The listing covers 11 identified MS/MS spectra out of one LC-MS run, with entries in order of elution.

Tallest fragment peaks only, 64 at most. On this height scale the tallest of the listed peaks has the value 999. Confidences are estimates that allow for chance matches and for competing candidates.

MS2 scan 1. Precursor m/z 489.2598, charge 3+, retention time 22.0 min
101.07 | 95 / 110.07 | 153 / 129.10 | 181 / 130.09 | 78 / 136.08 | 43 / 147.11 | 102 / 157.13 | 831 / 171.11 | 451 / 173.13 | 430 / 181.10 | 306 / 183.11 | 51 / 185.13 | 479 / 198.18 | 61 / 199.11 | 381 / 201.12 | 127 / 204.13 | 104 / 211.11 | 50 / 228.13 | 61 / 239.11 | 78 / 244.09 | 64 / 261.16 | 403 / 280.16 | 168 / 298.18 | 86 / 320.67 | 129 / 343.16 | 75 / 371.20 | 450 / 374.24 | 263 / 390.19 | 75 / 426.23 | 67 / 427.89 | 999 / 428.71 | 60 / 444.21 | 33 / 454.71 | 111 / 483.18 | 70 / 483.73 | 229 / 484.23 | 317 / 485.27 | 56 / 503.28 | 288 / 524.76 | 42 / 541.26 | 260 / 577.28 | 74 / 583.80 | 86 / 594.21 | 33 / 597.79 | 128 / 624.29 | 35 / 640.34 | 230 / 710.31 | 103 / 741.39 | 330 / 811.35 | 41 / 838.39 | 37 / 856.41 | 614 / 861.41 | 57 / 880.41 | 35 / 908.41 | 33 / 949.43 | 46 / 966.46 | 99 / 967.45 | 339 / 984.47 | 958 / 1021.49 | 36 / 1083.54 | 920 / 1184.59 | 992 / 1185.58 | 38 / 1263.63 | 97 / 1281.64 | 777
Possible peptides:
1. LAPTVQDTHELGGK (99%)
Fragment annotation: 147.11 [y1], 204.13 [y2], 261.16 [y3], 374.24 [y4], 503.28 [y5], 640.34 [y6], 320.67 [y6++], 741.39 [y7], 371.20 [y7++], 856.41 [y8], 428.71 [y8++], 984.47 [y9], 1083.54 [y10], 1184.59 [y11], 1281.64 [y12], 427.89 [y12+++], 185.13 [b2], 129.10 [y1-H2O], 130.09 [y1-NH3], 485.27 [y5-H2O], 966.46 [y9-H2O], 967.45 [y9-NH3], 483.73 [y9-H2O++], 484.23 [y9-NH3++], 583.80 [y11-H2O++], 1263.63 [y12-H2O], 157.13 [a2], 171.11 [LG internal], 173.13 [TV-CO internal], 181.10 [PT-H2O internal], 183.11 [TV-H2O internal], 199.11 [PT internal], 201.12 [TV internal], 228.13 [VQ internal], 239.11 [TH internal], 244.09 [QD internal], 280.16 [PTV-H2O internal], 298.18 [PTV internal], 343.16 [VQD internal], 426.23 [PTVQ internal], 444.21 [TVQD internal], 483.18 [DTHE internal], 541.26 [PTVQD internal], 101.07 [immonium Q], 110.07 [immonium H]

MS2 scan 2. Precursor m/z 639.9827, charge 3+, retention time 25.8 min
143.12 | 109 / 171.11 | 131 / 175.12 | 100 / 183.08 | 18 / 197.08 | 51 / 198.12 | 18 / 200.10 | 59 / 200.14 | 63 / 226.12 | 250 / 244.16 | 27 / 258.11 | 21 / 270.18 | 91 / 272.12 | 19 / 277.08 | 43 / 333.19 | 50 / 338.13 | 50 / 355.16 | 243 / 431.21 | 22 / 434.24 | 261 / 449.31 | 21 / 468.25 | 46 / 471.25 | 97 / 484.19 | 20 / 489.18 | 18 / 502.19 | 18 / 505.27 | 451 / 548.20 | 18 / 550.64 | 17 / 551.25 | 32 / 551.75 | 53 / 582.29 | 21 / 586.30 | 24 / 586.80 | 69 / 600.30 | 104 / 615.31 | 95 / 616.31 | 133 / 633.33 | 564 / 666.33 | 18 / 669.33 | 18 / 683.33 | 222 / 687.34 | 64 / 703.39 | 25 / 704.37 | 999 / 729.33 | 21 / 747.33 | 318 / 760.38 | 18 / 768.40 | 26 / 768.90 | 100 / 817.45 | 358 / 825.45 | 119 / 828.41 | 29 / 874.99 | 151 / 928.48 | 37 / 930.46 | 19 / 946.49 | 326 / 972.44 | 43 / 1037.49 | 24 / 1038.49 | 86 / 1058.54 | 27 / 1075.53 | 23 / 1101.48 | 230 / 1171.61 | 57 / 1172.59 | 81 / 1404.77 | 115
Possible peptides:
1. AKDGVEM(ox)PQEIAQATSAR (99%)
Fragment annotation: 175.12 [y1], 333.19 [y3], 434.24 [y4], 505.27 [y5], 633.33 [y6], 704.37 [y7], 817.45 [y8], 946.49 [y9], 1171.61 [y11], 586.30 [y11++], 200.14 [b2], 471.25 [b5], 600.30 [b6], 747.33 [b7], 972.44 [b9], 1101.48 [b10], 551.25 [b10++], 615.31 [y6-H2O], 616.31 [y6-NH3], 687.34 [y7-NH3], 928.48 [y9-H2O], 355.16 [b4-NH3], 582.29 [b6-H2O], 683.33 [b7-CH4SO], 729.33 [b7-H2O], 1037.49 [b10-CH4SO], 198.12 [PQ-CO internal], 200.10 [AQ internal], 226.12 [PQ internal], 258.11 [QE internal], 272.12 [DGV internal], 277.08 [EM(ox) internal], 468.25 [PQEI internal], 502.19 [EM(ox)PQ internal]

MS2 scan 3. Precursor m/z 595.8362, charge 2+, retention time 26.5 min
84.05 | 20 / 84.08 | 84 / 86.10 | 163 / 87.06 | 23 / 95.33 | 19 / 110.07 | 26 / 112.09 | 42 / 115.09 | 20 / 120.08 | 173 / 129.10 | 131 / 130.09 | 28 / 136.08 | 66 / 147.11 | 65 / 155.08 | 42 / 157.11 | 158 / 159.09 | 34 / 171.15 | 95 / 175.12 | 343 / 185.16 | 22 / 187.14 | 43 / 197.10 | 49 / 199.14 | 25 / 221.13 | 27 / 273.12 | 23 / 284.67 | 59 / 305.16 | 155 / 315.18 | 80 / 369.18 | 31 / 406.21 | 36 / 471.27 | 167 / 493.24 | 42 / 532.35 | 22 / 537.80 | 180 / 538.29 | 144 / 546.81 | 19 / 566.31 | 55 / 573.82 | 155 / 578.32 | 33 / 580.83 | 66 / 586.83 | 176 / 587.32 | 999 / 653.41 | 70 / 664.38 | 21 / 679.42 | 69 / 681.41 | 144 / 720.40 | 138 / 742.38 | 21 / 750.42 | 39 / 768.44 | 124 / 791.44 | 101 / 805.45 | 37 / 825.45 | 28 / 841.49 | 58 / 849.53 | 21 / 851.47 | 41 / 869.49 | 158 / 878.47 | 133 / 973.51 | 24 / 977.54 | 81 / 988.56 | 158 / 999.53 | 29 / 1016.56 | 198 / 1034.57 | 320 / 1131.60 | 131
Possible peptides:
1. RGVSAPLSTFR (99%)
Fragment annotation: 175.12 [y1], 720.40 [y6], 791.44 [y7], 878.47 [y8], 977.54 [y9], 1034.57 [y10], 471.27 [b5], 284.67 [b6++], 681.41 [b7], 768.44 [b8], 869.49 [b9], 1016.56 [b10], 157.11 [y1-H2O], 305.16 [y2-NH3], 406.21 [y3-NH3], 493.24 [y4-NH3], 197.10 [b2-NH3], 664.38 [b7-NH3], 750.42 [b8-H2O], 851.47 [b9-H2O], 999.53 [b10-NH3], 653.41 [a7], 841.49 [a9], 988.56 [a10], 586.83 [p-H2O++], 587.32 [p-NH3++], 86.10 [immonium L/I], 112.09 [immonium R-NH3], 120.08 [immonium F]

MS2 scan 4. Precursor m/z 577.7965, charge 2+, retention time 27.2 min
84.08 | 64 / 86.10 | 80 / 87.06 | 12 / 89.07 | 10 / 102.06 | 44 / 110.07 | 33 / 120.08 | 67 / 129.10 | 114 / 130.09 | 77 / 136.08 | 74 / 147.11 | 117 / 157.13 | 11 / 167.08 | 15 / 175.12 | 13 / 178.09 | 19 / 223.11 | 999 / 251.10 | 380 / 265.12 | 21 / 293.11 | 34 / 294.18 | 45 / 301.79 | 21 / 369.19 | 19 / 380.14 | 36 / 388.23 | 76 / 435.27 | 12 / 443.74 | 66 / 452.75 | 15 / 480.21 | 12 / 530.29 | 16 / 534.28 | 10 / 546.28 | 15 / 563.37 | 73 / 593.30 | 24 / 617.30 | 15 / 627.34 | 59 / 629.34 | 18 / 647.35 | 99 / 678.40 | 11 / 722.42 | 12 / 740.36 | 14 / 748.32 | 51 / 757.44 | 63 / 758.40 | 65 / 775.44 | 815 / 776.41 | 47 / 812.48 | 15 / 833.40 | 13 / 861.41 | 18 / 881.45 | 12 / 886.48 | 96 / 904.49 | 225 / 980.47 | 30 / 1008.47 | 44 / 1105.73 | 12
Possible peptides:
1. SYEPDRIFK (99%)
Fragment annotation: 147.11 [y1], 294.18 [y2], 563.37 [y4], 678.40 [y5], 775.44 [y6], 388.23 [y6++], 904.49 [y7], 452.75 [y7++], 534.28 [y8++], 251.10 [b2], 380.14 [b3], 748.32 [b6], 861.41 [b7], 1008.47 [b8], 129.10 [y1-H2O], 130.09 [y1-NH3], 757.44 [y6-H2O], 886.48 [y7-H2O], 443.74 [y7-H2O++], 223.11 [a2], 265.12 [YE-CO internal], 293.11 [YE internal], 369.19 [PDR internal], 629.34 [PDRIF internal], 84.08 [immonium K-NH3], 86.10 [immonium L/I], 102.06 [immonium E], 120.08 [immonium F], 136.08 [immonium Y]

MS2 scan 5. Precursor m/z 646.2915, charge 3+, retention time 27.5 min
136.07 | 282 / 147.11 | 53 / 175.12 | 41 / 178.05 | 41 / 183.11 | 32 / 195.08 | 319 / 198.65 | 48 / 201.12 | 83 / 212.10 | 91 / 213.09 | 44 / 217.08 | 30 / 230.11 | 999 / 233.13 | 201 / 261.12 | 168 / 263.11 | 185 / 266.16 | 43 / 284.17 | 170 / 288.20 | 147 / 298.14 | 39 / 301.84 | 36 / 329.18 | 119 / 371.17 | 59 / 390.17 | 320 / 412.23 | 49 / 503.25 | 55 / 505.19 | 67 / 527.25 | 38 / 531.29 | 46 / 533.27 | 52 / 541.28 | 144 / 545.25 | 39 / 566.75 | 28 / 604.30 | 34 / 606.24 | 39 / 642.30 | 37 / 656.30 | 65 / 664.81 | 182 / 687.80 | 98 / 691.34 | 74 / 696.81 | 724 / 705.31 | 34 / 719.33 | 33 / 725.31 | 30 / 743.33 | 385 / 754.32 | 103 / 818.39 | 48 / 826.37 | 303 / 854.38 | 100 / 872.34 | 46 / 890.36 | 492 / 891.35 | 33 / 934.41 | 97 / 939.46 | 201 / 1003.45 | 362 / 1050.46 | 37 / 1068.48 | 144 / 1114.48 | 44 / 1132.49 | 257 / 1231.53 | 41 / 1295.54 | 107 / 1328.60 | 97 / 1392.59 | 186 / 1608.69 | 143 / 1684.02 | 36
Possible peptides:
1. TQVTDPYEIM(ox)SDEQHK (99%)
Fragment annotation: 147.11 [y1], 284.17 [y2], 412.23 [y3], 541.28 [y4], 656.30 [y5], 743.33 [y6], 890.36 [y7], 1003.45 [y8], 1132.49 [y9], 566.75 [y9++], 1295.54 [y10], 1392.59 [y11], 696.81 [y11++], 754.32 [y12++], 1608.69 [y13], 854.38 [y14++], 230.11 [b2], 329.18 [b3], 545.25 [b5], 642.30 [b6], 934.41 [b8], 266.16 [y2-H2O], 826.37 [y7-CH4SO], 872.34 [y7-H2O], 1114.48 [y9-H2O], 1328.60 [y11-CH4SO], 664.81 [y11-CH4SO++], 687.80 [y11-H2O++], 212.10 [b2-H2O], 213.09 [b2-NH3], 527.25 [b5-H2O], 183.11 [VT-H2O internal], 201.12 [VT internal], 217.08 [TD internal], 233.13 [PY-CO internal], 261.12 [PY internal], 390.17 [PYE internal], 503.25 [PYEI internal], 505.19 [DPYE internal], 136.07 [immonium Y]

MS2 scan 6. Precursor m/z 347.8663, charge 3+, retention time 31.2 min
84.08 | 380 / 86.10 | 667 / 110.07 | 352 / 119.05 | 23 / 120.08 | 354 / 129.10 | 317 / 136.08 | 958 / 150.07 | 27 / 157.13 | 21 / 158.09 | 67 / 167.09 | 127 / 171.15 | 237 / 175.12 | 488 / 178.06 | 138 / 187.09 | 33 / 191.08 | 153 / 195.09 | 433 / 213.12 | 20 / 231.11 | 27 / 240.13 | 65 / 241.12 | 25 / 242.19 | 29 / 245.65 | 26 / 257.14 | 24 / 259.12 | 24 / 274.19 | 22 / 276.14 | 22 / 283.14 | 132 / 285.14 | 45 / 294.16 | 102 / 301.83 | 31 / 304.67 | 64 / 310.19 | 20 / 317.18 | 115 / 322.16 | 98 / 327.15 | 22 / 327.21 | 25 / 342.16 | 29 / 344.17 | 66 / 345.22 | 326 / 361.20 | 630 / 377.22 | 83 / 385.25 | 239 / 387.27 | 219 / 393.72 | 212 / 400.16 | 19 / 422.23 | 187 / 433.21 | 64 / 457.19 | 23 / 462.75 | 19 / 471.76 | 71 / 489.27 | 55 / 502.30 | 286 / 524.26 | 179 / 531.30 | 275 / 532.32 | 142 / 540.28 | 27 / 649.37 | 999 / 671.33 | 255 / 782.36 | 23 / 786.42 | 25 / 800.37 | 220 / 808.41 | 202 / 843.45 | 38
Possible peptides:
1. VVGHFDLVR (99%)
Fragment annotation: 175.12 [y1], 274.19 [y2], 387.27 [y3], 502.30 [y4], 649.37 [y5], 786.42 [y6], 393.72 [y6++], 843.45 [y7], 422.23 [y7++], 471.76 [y8++], 158.09 [y1-NH3], 462.75 [y8-H2O++], 171.15 [a2], 294.16 [VGH internal], 342.16 [GHF internal], 400.16 [HFD internal], 457.19 [GHFD internal], 86.10 [immonium L/I], 110.07 [immonium H], 120.08 [immonium F]

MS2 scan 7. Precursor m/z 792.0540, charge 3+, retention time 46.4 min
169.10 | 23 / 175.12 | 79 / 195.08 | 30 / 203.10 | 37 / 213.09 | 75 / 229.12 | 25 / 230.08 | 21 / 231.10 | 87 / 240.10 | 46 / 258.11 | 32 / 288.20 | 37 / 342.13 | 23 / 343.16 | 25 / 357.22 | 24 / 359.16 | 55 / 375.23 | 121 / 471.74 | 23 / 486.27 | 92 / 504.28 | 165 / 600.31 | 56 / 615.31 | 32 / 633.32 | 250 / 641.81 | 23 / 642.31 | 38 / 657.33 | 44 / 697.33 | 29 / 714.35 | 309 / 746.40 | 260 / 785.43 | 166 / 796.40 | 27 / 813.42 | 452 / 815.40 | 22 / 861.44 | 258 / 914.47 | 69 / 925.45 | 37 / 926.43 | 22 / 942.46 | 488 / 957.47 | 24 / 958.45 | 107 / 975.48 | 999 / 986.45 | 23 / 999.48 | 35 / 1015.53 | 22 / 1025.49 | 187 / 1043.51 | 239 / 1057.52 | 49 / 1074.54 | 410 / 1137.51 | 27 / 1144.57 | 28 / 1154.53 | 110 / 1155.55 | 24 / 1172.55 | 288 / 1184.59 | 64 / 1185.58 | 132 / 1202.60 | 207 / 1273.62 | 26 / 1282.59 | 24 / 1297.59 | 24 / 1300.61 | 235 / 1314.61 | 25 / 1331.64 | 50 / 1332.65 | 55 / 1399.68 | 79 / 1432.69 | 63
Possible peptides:
1. RSLENGGVETEQVNDLEESIR (99%)
Fragment annotation: 175.12 [y1], 288.20 [y2], 375.23 [y3], 504.28 [y4], 633.32 [y5], 746.40 [y6], 861.44 [y7], 975.48 [y8], 1074.54 [y9], 1202.60 [y10], 1331.64 [y11], 1432.69 [y12], 357.22 [b3], 486.27 [b4], 600.31 [b5], 657.33 [b6], 714.35 [b7], 813.42 [b8], 942.46 [b9], 471.74 [b9++], 1043.51 [b10], 1172.55 [b11], 1300.61 [b12], 1399.68 [b13], 615.31 [y5-H2O], 957.47 [y8-H2O], 958.45 [y8-NH3], 1057.52 [y9-NH3], 1184.59 [y10-H2O], 1185.58 [y10-NH3], 1314.61 [y11-NH3], 697.33 [b7-NH3], 796.40 [b8-NH3], 1025.49 [b10-H2O], 641.81 [b12-H2O++], 785.43 [a8], 914.47 [a9], 203.10 [ET-CO internal], 213.09 [ET-H2O internal], 229.12 [VE internal], 230.08 [ND internal], 231.10 [ET internal], 240.10 [EQ-H2O internal], 258.11 [EQ internal], 343.16 [NDL internal], 359.16 [TEQ internal], 1332.65 [y11 13C]

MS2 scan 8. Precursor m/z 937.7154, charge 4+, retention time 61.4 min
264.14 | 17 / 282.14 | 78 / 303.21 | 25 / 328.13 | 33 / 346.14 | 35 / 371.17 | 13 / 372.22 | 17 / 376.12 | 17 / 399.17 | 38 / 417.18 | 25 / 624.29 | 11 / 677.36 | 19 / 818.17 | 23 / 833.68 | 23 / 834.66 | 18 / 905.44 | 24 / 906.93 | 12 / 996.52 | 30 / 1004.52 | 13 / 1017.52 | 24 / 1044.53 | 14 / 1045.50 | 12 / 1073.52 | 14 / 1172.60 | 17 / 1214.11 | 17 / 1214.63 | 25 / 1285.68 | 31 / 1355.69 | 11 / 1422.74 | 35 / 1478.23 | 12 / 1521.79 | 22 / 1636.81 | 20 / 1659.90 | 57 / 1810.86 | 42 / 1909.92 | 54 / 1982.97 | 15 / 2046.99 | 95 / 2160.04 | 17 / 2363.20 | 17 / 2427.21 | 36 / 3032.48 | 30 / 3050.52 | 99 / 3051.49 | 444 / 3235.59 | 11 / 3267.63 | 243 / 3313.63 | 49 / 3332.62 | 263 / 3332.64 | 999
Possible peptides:
1. (pyro)-QFSAPPSPPAEASAPAVIHVDIEQTGTGGM(ox)KGTSEKR (90%)
Fragment annotation: 303.21 [y2], 677.36 [y6], 1810.86 [y17], 1909.92 [y18], 2046.99 [y19], 2427.21 [y23], 1214.11 [y23++], 3050.52 [y30], 346.14 [b3], 417.18 [b4], 3032.48 [y30-H2O], 3313.63 [y33-H2O], 328.13 [b3-H2O], 399.17 [b4-H2O]

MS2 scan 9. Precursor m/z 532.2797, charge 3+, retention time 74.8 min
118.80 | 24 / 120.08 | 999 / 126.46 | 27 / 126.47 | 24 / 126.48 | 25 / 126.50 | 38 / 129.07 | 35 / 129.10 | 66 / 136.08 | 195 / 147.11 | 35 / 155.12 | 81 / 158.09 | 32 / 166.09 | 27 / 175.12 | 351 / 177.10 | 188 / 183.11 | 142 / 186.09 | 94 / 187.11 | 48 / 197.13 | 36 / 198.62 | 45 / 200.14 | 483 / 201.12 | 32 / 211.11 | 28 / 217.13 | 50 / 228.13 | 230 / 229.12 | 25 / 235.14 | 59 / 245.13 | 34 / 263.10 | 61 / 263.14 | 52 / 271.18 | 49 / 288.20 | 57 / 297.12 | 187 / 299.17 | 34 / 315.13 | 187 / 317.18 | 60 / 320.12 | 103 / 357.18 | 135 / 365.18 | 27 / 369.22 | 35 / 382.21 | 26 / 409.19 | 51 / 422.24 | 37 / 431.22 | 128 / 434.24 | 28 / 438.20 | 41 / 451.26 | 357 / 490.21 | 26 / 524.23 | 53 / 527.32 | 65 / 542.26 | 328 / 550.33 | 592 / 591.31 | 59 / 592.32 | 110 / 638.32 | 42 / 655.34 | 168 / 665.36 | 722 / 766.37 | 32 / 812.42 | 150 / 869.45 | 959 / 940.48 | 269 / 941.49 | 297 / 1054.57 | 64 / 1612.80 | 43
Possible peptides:
1. NIEGQIAGFDVYLR (99%)
Fragment annotation: 175.12 [y1], 288.20 [y2], 451.26 [y3], 550.33 [y4], 665.36 [y5], 812.42 [y6], 869.45 [y7], 940.48 [y8], 591.31 [y10++], 228.13 [b2], 357.18 [b3], 542.26 [b5], 655.34 [b6], 158.09 [y1-NH3], 271.18 [y2-NH3], 434.24 [y3-NH3], 211.11 [b2-NH3], 638.32 [b6-NH3], 766.37 [b8-NH3], 200.14 [a2], 129.07 [AG internal], 186.09 [GQ internal], 235.14 [VY-CO internal], 263.10 [FD internal], 263.14 [VY internal], 297.12 [EGQ-H2O internal], 299.17 [GQI internal], 315.13 [EGQ internal], 320.12 [GFD internal], 120.08 [immonium F], 136.08 [immonium Y]

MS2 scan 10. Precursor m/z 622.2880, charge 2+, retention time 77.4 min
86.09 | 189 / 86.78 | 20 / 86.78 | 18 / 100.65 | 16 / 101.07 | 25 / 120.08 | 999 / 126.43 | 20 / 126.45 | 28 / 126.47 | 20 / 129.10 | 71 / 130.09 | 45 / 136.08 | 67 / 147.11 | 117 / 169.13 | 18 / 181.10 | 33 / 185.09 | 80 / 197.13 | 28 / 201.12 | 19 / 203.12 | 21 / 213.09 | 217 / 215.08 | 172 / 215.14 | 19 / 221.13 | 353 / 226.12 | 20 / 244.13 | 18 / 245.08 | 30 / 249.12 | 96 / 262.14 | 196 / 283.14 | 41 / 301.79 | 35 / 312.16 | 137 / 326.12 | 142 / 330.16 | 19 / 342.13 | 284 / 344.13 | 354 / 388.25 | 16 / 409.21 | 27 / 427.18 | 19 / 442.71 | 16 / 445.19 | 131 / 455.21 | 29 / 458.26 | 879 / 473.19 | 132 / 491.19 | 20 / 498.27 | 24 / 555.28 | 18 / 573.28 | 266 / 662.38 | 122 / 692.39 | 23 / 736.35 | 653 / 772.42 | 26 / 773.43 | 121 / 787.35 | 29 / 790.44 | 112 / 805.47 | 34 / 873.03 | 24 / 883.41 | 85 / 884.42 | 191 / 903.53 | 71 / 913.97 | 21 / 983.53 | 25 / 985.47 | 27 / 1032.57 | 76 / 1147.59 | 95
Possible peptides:
1. C(cam)VTFYDPVDK (99%)
Fragment annotation: 147.11 [y1], 262.14 [y2], 458.26 [y4], 573.28 [y5], 736.35 [y6], 883.41 [y7], 129.10 [y1-H2O], 130.09 [y1-NH3], 244.13 [y2-H2O], 555.28 [y5-H2O], 169.13 [PV-CO internal], 185.09 [DP-CO internal], 197.13 [PV internal], 201.12 [VT internal], 213.09 [DP internal], 221.13 [TF-CO internal], 249.12 [TF internal], 312.16 [DPV internal], 427.18 [DPVD internal], 120.08 [immonium F], 136.08 [immonium Y]

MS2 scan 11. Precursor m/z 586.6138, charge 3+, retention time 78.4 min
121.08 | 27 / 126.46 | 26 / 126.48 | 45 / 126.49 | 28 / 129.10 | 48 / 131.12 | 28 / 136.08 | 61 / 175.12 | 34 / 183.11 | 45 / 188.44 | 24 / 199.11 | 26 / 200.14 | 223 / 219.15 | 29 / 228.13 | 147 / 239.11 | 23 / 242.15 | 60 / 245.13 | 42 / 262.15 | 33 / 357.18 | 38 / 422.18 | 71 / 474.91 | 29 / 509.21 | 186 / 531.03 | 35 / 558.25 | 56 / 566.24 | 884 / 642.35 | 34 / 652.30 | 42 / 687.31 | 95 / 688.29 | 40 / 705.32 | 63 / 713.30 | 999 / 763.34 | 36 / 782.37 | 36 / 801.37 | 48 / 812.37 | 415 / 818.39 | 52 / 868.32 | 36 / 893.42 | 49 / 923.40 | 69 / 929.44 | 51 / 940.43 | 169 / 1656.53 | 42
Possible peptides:
1. NLENSFLQVFGSC(cam)SR (99%)
Fragment annotation: 175.12 [y1], 262.15 [y2], 422.18 [y3], 509.21 [y4], 566.24 [y5], 713.30 [y6], 812.37 [y7], 940.43 [y8], 228.13 [b2], 357.18 [b3], 558.25 [b5], 705.32 [b6], 818.39 [b7], 245.13 [y2-NH3], 923.40 [y8-NH3], 687.31 [b6-H2O], 688.29 [b6-NH3], 801.37 [b7-NH3], 929.44 [b8-NH3], 200.14 [a2], 242.15 [LQ internal]

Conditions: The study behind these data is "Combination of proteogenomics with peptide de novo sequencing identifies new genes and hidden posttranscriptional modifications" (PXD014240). Sample: Sordaria macrospora. Experimental condition: strain: R19027 (wild type); genotype: wild type; genome: PRJNA391581; material: mycelium; time: 7 days; medium: BMM liquid medium; method: trypsin digestion, pH 8. Protease: trypsin.